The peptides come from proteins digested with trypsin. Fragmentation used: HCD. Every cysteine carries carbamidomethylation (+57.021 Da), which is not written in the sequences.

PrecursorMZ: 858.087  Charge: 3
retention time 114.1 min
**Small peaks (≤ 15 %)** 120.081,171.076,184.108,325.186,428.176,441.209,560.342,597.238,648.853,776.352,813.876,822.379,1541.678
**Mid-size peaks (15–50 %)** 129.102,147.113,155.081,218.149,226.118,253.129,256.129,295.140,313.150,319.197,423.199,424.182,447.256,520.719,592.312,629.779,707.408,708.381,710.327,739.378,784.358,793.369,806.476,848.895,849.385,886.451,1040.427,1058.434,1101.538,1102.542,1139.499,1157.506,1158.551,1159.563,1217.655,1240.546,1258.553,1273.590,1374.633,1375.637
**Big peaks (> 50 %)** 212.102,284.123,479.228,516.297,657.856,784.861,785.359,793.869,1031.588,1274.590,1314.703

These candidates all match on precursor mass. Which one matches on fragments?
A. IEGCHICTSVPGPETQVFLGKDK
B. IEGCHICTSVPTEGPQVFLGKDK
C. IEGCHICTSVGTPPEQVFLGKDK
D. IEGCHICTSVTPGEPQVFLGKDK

Result: D, IEGCHICTSVTPGEPQVFLGKDK.

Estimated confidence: 99%
Fragment matches:
y12++ 657.856
y9 1031.588
y12 1314.703
y9++ 516.297
internal PGE 284.123
b11 1258.553
b11-H2O 1240.546
y1 147.113
b10-H2O 1139.499
y6 707.408
b10 1157.506
y1-H2O 129.102
b6 710.327
b11++ 629.779
y4 447.256
y11 1217.655
b9-H2O 1040.427
y13++ 708.381
b9 1058.434
y7 806.476
internal TPG 256.129
b9-H2O++ 520.719
y5 560.342
internal PQV 325.186
Imm-F 120.081
b5 597.238
b14 1541.678
y12-H2O++ 648.853